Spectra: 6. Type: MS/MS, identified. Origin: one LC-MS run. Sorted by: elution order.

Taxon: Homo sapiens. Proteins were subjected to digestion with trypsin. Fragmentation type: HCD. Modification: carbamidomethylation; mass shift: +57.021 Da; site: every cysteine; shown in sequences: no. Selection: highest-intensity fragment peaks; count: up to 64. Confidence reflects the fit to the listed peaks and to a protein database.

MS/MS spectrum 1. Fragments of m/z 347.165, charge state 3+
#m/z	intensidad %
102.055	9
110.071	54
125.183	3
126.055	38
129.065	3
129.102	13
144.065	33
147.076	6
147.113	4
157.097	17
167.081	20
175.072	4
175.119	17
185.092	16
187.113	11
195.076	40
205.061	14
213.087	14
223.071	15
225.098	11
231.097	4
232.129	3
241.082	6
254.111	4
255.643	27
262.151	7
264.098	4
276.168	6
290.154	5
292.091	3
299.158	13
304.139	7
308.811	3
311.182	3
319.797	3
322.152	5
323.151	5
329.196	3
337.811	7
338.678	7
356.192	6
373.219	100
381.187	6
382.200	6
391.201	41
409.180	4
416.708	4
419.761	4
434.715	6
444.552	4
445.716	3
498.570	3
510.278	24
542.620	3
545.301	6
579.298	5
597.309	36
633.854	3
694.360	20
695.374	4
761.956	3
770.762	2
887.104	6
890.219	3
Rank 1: [+42.0106]-ESSPSHPTR (confident, 99%)
Formula: C42H66N14O17
Labelled peaks:
102.055  Imm-E
110.071  Imm-H
144.065  a1
147.076  int. SS-CO
157.097  int. SP-CO
167.081  int. SP-H2O
175.072  int. SS
175.119  y1
185.092  int. SP
187.113  y3++
225.098  int. SH
231.097  a2
241.082  b2-H2O
255.643  y4++
276.168  y2
290.154  y5-H2O++
299.158  y5++
304.139  int. PSH-H2O
322.152  int. PSH
338.678  y6-H2O++
356.192  y3-NH3
373.219  y3
382.200  y7-H2O++
391.201  y7++
409.180  int. SPSH
434.715  y8++
510.278  y4
579.298  y5-H2O
597.309  y5
694.360  y6

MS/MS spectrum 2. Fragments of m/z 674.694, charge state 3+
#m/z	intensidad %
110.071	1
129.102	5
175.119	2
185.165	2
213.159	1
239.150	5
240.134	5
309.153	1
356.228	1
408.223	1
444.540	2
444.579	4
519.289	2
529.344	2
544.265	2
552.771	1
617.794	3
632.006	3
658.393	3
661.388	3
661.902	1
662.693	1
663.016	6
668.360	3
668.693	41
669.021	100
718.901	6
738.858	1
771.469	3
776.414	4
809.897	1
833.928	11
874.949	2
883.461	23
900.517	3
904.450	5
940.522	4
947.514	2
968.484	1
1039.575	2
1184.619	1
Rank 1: QKVDDDRKHEIEAAIVR (confident, 99%)
Formula: C85H144N28O29
Labelled peaks:
110.071  Imm-H
175.119  y1
185.165  int. IV-CO
213.159  int. IV
239.150  b2-H2O
240.134  b2-NH3
356.228  b3
519.289  y9++
529.344  y5
617.794  b10-NH3++
632.006  y16+++
658.393  y6
661.388  y11++
668.693  precursor-H2O+++
669.021  precursor-NH3+++
718.901  y12++
738.858  b12-NH3++
771.469  y7
776.414  y13++
809.897  b14-NH3++
833.928  y14++
874.949  b15++
883.461  y15++
900.517  y8
947.514  y16++
968.484  b8-NH3

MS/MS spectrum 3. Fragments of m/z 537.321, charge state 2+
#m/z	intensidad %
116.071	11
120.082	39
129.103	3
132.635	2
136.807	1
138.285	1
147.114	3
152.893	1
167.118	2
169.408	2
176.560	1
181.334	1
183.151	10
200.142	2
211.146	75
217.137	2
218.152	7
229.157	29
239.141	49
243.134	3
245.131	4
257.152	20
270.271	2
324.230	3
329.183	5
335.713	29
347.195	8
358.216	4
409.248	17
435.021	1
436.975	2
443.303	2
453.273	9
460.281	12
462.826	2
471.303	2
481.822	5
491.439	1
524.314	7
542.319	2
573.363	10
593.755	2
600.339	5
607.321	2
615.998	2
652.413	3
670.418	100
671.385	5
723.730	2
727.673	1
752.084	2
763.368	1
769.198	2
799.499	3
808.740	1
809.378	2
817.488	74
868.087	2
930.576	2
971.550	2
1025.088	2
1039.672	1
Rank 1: [+42.0106]-TLFPLIEAK (confident, 99%)
Formula: C52H84N10O14
Labelled peaks:
116.071  a1
120.082  Imm-F
129.103  y1-H2O
147.114  y1
183.151  int. PL-CO
200.142  y2-H2O
211.146  int. PL
217.137  int. FP-CO
218.152  y2
229.157  a2
239.141  b2-H2O
243.134  int. IE
245.131  int. FP
257.152  b2
324.230  int. PLI
329.183  y3-H2O
335.713  y6++
347.195  y3
358.216  int. LFP
409.248  y7++
453.273  int. PLIE
460.281  y4
471.303  int. LFPL
524.314  int. PLIEA
573.363  y5
652.413  y6-H2O
670.418  y6
817.488  y7
930.576  y8

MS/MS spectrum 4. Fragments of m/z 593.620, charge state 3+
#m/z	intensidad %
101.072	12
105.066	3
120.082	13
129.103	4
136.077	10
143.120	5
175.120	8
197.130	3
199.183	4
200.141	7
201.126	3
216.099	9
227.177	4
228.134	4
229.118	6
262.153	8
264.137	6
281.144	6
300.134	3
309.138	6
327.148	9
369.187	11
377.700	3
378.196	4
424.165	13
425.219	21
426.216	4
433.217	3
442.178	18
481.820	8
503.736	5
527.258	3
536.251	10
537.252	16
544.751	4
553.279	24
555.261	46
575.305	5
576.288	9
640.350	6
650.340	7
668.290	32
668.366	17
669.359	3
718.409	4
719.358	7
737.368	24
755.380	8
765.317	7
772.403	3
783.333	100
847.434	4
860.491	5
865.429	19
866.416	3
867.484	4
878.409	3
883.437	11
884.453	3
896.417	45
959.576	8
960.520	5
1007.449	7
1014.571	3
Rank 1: [+42.0106]-FHDLLSQLDDQYSR (confident, 99%)
Formula: C78H115N21O27
Labelled peaks:
101.072  Imm-Q
120.082  Imm-F
136.077  Imm-Y
175.120  y1
199.183  int. LL-CO
201.126  int. LS
216.099  int. SQ
227.177  int. LL
229.118  int. DL
262.153  y2
309.138  b2-H2O
327.148  b2
369.187  b6-H2O++
378.196  b6++
424.165  b3-H2O
425.219  y3
433.217  b7-H2O++
442.178  b3
503.736  y8-H2O++
536.251  y4-NH3
537.252  b4-H2O
553.279  y4
555.261  b4
650.340  b5-H2O
737.368  b6-H2O
755.380  b6
765.317  y6-H2O
783.333  y6
865.429  b7-H2O
866.416  b7-NH3
878.409  y7-H2O
883.437  b7
896.417  y7
1007.449  y8-NH3

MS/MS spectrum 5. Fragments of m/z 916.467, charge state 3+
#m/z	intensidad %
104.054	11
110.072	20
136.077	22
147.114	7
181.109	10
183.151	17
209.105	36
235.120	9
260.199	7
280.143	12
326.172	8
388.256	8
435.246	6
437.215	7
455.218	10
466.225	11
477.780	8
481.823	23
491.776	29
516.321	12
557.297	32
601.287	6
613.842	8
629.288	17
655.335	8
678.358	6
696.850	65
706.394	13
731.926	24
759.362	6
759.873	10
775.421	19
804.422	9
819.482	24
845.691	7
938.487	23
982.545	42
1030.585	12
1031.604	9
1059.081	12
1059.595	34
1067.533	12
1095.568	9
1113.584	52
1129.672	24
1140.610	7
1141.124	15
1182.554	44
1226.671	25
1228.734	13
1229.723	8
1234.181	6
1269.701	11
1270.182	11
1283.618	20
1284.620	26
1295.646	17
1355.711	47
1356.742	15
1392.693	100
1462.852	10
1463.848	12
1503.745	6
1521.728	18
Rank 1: [+42.0106]-KHGLEVIYMIEPIDEYCVQQLK (confident, 99%)
Formula: C124H195N29O37S2
Labelled peaks:
104.054  Imm-M
110.072  Imm-H
136.077  Imm-Y
147.114  y1
260.199  y2
326.172  int. PID
388.256  y3
437.215  int. HGLE
455.218  int. EPID
491.776  b8++
516.321  y4
557.297  b9++
613.842  b10++
678.358  b11++
696.850  y11++
706.394  b6
775.421  y6
819.482  b7
938.487  y7
982.545  b8
1067.533  y8
1095.568  b9-H2O
1113.584  b9
1182.554  y9
1226.671  b10
1295.646  y10
1355.711  b11
1392.693  y11
1521.728  y12

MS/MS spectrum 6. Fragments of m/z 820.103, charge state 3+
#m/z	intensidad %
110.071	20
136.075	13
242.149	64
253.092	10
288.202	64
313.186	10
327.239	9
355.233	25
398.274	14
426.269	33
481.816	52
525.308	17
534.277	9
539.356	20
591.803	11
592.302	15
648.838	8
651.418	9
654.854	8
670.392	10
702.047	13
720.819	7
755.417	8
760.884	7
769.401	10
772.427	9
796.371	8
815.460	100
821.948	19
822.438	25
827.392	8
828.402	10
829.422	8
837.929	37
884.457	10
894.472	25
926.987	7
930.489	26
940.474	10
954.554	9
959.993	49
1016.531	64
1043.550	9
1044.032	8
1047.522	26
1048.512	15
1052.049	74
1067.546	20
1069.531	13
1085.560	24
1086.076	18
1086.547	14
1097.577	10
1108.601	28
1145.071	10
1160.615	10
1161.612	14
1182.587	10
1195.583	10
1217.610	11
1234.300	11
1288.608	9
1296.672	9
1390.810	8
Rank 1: AGLLALMLHQTIQHDPLTTDLR isolated at M+1 (probable, 90%)
Formula: C108H181N31O32S
Labelled peaks:
110.071  Imm-H
242.149  b3
253.092  int. HD
288.202  y2
327.239  a4
355.233  b4
398.274  a5
426.269  b5
534.277  y9++
539.356  b6
654.854  y11++
670.392  b7
755.417  b14-H2O++
760.884  y13-NH3++
769.401  y13++
815.460  y7
829.422  y14-NH3++
837.929  y14++
894.472  y15++
930.489  y8
959.993  y16++
1016.531  y17++
1052.049  y18++
1067.546  y9
1085.560  b20++
1108.601  y19++